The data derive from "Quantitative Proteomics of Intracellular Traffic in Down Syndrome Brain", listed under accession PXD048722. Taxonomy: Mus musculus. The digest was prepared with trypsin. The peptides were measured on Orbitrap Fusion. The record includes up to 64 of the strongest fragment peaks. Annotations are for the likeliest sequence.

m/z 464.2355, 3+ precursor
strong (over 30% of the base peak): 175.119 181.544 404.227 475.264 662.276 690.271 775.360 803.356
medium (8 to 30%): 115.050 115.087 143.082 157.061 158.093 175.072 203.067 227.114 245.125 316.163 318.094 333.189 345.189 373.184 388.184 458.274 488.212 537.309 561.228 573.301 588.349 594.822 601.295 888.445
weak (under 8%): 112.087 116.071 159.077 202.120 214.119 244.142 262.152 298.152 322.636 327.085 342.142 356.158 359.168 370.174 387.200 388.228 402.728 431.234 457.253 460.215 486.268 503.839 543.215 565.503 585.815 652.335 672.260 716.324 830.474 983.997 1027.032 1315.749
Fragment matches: 112.09 is immonium R-NH3, 115.09 is internal-AA-CO, 143.08 is internal-AA, 158.09 is y1-NH3, 159.08 is internal-AS, 175.07 is a2, 175.12 is y1, 203.07 is b2, 214.12 is internal-AAA, 244.14 is y2-H2O, 245.13 is y2-NH3, 262.15 is y2, 316.16 is y3-NH3, 318.09 is b3, 333.19 is y3, 359.17 is internal-DSR, 373.18 is internal-SRE, 387.20 is y4-NH3, 404.23 is y4, 457.25 is y5-H2O, 475.26 is y5, 486.27 is internal-SREL, 488.21 is internal-DSRE, 537.31 is y10++, 543.22 is b5-H2O, 561.23 is b5, 585.82 is y11-H2O++, 588.35 is y6, 594.82 is y11++, 652.34 is y12++, 662.28 is a6, 672.26 is b6-H2O, 690.27 is b6, 775.36 is a7, 803.36 is b7, 830.47 is y8
Peptide: SDDSRELIAAASR
Certainty: confident
Chemical formula: C55H95N19O23; Calculated mass: 1389.6848 Da; Precursor mass error: -0.1 ppm; Share of listed intensity explained: 73%; Organism: Mus musculus; Measured neutral mass: 1389.685 Da; Order not shown by the fragments: S4-R5